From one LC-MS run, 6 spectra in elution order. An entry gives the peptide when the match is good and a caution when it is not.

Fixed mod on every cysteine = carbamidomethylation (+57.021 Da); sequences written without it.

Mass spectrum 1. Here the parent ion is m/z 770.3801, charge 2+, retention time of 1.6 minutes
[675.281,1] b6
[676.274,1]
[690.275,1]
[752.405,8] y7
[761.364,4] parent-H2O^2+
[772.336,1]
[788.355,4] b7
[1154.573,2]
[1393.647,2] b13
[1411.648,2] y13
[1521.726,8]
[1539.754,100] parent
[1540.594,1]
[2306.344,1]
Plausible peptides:
  KEECGALPSVQHGK 90%
Mass error: -3.6 ppm
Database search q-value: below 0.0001
Protein: LOW QUALITY PROTEIN: complement factor H-like (LOC109059329, A0A9Q9ZNG3)
Precursor neutral mass: 1538.746 Da

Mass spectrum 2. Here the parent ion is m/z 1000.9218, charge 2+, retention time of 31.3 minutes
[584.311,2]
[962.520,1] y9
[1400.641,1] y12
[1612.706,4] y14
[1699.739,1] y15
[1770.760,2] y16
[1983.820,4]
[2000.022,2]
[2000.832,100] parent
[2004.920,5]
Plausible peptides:
  DDASPDCYDKGATEISEK 90%
Mass error: -1.3 ppm
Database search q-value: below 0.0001
Precursor neutral mass: 1999.829 Da

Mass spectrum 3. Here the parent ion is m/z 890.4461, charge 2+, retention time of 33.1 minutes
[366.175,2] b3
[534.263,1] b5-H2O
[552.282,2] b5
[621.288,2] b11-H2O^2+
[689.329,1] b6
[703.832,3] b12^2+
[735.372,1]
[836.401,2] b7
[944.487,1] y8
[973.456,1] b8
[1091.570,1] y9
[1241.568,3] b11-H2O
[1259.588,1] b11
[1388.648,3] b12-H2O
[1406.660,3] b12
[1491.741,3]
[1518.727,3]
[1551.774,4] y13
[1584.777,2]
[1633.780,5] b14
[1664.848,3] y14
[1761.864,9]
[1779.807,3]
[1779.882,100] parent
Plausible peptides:
  DLHSVHFHGQTFINK 99%
Mass error: -4.3 ppm
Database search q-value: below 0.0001
Precursor neutral mass: 1778.878 Da

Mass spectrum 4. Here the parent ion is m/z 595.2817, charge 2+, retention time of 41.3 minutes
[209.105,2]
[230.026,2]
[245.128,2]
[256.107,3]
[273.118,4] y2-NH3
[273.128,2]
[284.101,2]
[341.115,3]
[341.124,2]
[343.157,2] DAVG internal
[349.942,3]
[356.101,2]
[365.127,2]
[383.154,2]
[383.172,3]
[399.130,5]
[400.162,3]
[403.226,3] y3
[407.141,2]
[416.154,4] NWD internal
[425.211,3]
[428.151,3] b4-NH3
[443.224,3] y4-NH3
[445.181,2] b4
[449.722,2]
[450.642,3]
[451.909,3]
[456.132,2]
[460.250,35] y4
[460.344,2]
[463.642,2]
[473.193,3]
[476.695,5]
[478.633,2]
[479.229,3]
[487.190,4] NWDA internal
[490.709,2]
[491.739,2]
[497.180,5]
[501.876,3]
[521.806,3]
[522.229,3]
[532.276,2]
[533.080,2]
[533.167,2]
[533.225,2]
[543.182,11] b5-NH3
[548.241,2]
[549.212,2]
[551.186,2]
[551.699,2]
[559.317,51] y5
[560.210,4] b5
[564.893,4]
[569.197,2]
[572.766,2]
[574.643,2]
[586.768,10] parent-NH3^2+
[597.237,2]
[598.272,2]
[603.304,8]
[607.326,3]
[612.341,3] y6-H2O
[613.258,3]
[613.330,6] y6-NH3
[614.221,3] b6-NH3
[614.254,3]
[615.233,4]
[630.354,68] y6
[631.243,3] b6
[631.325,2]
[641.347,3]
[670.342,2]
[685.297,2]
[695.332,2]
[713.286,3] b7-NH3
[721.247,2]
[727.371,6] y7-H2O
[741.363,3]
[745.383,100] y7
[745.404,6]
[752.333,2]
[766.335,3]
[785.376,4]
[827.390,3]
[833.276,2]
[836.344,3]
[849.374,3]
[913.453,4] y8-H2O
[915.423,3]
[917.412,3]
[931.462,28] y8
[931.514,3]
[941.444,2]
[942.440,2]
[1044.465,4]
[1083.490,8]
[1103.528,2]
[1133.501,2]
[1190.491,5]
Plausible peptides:
  SGNWDAVGIDR 99%
Mass error: -2.9 ppm
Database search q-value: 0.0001
Precursor neutral mass: 1188.549 Da

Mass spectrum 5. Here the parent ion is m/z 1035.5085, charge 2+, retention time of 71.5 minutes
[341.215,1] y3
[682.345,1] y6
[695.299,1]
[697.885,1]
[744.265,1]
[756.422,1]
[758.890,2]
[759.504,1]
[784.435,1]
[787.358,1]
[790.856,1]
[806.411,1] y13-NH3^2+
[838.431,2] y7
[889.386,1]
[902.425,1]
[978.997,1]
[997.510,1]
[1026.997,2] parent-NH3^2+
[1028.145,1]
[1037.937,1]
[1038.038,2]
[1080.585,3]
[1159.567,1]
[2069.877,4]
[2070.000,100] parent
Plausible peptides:
  DYYISWYLQRPDEPPK 60%
Precursor neutral mass: 2069.002 Da

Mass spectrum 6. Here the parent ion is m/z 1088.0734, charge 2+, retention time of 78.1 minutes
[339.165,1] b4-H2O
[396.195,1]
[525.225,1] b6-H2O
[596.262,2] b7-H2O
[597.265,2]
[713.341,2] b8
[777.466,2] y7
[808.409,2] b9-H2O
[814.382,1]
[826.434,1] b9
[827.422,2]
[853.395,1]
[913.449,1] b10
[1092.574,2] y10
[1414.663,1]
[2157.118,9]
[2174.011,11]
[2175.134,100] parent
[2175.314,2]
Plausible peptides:
  EGGLGEAVLSAVGEEPGIVVHR 60%
Precursor neutral mass: 2174.132 Da

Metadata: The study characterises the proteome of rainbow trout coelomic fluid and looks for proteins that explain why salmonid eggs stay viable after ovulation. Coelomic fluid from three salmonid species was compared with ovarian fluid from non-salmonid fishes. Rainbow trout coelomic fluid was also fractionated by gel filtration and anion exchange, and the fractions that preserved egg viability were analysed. Protein digestion was performed with trypsin. Mass spectrometer: timsTOF Pro.